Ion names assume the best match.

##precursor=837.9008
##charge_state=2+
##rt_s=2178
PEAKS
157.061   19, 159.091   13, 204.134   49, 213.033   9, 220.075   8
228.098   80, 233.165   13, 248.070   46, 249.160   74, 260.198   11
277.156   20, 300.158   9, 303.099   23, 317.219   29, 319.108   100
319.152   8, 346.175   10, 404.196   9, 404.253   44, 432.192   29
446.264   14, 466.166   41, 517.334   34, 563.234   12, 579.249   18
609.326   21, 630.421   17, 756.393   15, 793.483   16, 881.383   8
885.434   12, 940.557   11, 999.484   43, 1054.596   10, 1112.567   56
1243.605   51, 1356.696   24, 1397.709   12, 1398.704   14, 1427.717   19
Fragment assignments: 260.198: y2 +IK, 317.219: y3 +G, 446.264: y4 +E, 609.326: y5 +Y, 756.393: y6 +F, 885.434: y7 +E, 999.484: y8 +N, 1112.567: y9 +I, 1243.605: y10 +M, 1356.696: y11 +L, 1427.717: y12 +A, 248.070: b2 +SC(cam), 319.108: b3 +A, 432.192: b4 +L, 563.234: b5 +M, 220.075: a2, 404.196: a4, 300.158: internal-EGI
Possible identities: {"SC(cam)ALMINEFYEGIK": "99%"}
Mods: carbamidomethylation on C2
Elemental formula: C74H115N17O23S2
Backbone bonds with an ion: 11 of 13
Neutral mass: 1673.787 Da
Order not shown by the fragments: S1-C2, I13-K14
Probably co-isolated: YLNDNNFYIISIGK, charge 2, m/z 837.43; its peaks: 204.134: y2, 277.156: b2, 404.253: y4, 517.334: y5, 630.421: y6, 793.483: y7, 881.383: b7, 940.557: y8, 1054.596: y9, 1397.709: y12

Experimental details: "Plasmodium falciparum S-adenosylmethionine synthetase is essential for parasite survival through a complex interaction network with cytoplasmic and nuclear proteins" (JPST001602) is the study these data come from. Sample conditions: organism: Plasmodium falciparum; strain: NF54; extract: streptavidin pull-down of biotinylated proteins; method: nanoLC-MS/MS Orbitrap Exploris 480 DDA positive mode. For digestion, trypsin was used. Fragmentation | HCD.